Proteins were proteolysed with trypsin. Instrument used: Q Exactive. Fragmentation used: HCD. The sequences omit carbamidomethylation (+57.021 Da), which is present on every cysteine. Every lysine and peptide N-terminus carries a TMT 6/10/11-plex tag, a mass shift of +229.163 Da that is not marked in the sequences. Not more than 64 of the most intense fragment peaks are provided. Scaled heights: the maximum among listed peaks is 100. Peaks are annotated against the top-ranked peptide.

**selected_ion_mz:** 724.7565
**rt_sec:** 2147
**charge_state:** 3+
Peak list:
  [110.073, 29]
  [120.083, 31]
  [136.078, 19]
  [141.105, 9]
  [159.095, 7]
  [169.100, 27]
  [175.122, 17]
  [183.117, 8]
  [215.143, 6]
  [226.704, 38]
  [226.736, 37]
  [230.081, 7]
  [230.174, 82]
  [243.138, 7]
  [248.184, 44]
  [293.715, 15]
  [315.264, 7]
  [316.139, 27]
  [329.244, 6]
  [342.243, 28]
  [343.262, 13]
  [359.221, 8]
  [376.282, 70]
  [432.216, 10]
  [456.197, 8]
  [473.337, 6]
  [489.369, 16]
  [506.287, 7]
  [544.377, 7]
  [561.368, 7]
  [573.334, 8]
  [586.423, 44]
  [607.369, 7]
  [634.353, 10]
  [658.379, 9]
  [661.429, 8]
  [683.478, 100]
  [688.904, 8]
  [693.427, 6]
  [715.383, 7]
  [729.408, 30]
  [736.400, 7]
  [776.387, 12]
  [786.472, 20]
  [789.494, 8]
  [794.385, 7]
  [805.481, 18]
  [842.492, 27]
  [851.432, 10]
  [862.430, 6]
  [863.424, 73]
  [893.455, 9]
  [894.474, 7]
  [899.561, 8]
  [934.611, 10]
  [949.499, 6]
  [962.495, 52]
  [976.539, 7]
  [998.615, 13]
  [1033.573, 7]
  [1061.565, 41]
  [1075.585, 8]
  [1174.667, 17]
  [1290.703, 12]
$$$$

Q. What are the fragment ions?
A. [(683.478, "y4+"), (230.174, "whole tag"), (863.424, "b5+"), (376.282, "y1+"), (962.495, "b6+"), (586.423, "y3+"), (1061.565, "b7+"), (120.083, "imm(F)"), (342.243, "y4++"), (169.100, "int. PA"), (316.139, "int. PAM[Oxidation]"), (489.369, "y2+"), (293.715, "y3++"), (998.615, "y7+"), (634.353, "b3+"), (934.611, "y7-CH4SO+"), (141.105, "int. PA-CO"), (359.221, "b1+"), (1033.573, "a7+"), (230.081, "int. ND"), (506.287, "b2+")]

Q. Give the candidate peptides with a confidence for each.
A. EFQNDVVLPAM[Oxidation]PPLK [very strong]

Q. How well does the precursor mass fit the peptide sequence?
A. Taking 724.7428 as the calculated m/z, the error equals +18.9 ppm.

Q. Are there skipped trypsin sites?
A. Zero.